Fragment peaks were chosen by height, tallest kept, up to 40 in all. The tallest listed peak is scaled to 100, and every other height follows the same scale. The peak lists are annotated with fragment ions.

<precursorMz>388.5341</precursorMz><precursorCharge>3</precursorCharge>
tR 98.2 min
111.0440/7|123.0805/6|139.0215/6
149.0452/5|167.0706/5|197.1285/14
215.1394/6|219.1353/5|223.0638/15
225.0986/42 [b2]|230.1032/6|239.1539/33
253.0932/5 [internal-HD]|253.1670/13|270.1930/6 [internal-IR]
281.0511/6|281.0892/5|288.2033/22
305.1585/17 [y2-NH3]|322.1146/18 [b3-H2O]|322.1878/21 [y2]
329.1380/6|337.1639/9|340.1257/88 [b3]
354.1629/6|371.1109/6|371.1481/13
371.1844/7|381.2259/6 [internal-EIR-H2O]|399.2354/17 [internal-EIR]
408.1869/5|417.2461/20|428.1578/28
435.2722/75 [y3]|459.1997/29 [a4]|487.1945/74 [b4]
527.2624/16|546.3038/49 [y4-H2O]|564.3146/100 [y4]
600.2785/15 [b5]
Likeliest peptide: SHDFLEIRF
Estimated confidence: 0.99
Modified residues: none | Formula: C54H78N14O15 | Mass error: +2.9 ppm | Share of listed intensity explained: 68% | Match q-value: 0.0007 | Residues the ladder does not order: S1-H2, R8-F9

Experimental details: Species of origin: Homo sapiens. The samples were not digested with a protease. Instrument = Orbitrap Ascend.